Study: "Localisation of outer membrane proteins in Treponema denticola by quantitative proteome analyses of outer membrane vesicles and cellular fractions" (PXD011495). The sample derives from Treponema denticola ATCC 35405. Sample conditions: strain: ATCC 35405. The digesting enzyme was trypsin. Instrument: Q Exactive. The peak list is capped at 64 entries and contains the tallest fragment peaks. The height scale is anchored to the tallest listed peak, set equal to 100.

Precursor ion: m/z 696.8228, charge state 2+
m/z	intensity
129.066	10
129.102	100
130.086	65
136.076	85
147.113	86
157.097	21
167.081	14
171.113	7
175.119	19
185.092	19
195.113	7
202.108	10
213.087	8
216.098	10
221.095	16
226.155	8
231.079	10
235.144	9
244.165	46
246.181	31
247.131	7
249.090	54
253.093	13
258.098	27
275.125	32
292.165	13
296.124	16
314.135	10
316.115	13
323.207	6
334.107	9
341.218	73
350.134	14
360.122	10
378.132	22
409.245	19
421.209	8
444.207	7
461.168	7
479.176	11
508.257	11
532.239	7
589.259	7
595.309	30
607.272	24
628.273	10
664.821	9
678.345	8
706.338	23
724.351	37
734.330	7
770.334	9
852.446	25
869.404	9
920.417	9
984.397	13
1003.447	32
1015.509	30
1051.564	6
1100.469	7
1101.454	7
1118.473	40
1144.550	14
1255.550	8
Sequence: M(ox)TEYKEGEYVK
Reliability: almost certain
Close rivals: none close
Mods: oxidation on M1; Calculated monoisotopic mass: 1391.6279 Da; Precursor mass error: +2.3 ppm; Bonds covered: 8 of 10
Labelled peaks: 129.10 is y1-H2O, 130.09 is y1-NH3, 136.08 is Y immonium, 147.11 is y1, 185.09 is b2-CH4SO, 221.10 is a2, 231.08 is b2-H2O, 246.18 is y2, 249.09 is b2, 292.17 is int YK, 314.14 is b3-CH4SO, 316.12 is int EGE, 350.13 is a3, 360.12 is b3-H2O, 378.13 is b3, 409.25 is y3, 421.21 is int EYK, 444.21 is int KEGE, 479.18 is int EGEY, 508.26 is y8^2+, 595.31 is y5, 664.82 is precursor-CH4SO^2+, 706.34 is y6-H2O, 724.35 is y6, 734.33 is b6-CH4SO, 852.45 is y7, 984.40 is b8, 1015.51 is y8, 1144.55 is y9